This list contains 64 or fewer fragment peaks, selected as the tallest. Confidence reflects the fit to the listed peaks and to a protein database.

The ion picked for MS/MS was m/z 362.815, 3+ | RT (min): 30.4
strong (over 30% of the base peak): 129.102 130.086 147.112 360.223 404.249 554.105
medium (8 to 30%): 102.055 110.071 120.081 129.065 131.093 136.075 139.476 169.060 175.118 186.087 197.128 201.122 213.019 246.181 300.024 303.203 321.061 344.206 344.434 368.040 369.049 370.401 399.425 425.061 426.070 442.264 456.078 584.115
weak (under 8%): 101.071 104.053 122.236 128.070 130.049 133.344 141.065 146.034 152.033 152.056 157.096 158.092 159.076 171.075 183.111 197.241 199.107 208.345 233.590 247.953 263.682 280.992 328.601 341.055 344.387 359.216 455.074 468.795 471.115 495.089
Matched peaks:
* 147.112 = y1+
* 246.181 = y2+
* 303.203 = y3+
* 404.249 = y4+
* 186.087 = b2+
* 368.040 = b3+
* 455.074 = b4+
* 584.115 = b5+
* 129.102 = y1-H2O+
* 130.086 = y1-NH3+
* 169.060 = b2-NH3+
* 158.092 = a2+
* 101.071 = immonium Q
* 102.055 = immonium E
Sequence: GQESEVTGVK with an iron(III) ion in place of three protons (+52.911 Da); the site is not settled
Posterior probability: 0.90
Next best: none

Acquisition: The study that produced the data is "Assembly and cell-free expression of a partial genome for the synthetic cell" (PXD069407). Cleavage enzyme: trypsin. Recorded on Q Exactive.